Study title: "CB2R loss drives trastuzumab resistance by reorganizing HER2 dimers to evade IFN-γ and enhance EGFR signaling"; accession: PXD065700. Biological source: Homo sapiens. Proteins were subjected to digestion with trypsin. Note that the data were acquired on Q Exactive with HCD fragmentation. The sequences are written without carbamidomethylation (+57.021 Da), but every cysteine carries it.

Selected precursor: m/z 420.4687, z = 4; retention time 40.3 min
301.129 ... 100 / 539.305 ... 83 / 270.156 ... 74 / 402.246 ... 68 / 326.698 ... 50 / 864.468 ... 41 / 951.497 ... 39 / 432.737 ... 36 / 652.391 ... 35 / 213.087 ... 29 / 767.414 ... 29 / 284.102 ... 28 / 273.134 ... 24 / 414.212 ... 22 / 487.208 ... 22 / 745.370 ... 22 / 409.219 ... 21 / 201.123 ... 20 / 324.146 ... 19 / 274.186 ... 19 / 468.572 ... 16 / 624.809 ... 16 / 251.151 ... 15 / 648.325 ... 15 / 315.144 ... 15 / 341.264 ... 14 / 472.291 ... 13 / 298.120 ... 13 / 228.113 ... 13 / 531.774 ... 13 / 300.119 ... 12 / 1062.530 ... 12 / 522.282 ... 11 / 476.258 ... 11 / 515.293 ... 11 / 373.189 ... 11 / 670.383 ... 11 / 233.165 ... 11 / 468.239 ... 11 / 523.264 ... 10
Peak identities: 274.186: y2, 402.246: y3, 539.305: y4, 270.156: y4^2, 652.391: y5, 326.698: y5^2, 767.414: y6, 864.468: y7, 432.737: y7^2, 951.497: y8, 476.258: y8^2, 468.239: y11^3, 414.212: b3, 522.282: y4-NH3, 1062.530: y9-NH3, 531.774: y9-NH3^2, 624.809: y10-NH3^2, 213.087: int. PD, 251.151: int. IH, 273.134: int. YH-CO, 300.119: int. SPD, 301.129: int. YH, 315.144: int. WQ, 324.146: int. HW, 487.208: int. YHW, 468.572: y11^3 iso1
Plausible peptides:
* LYHWQSPDIHQVR (99%)
Calculated monoisotopic mass: 1677.8376 Da; Matched intensity: 79%; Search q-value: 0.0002; Taxon: Homo sapiens; Precursor neutral mass: 1677.846 Da; Residues the ladder does not order: L1-Y2, W4-Q5, V12-R13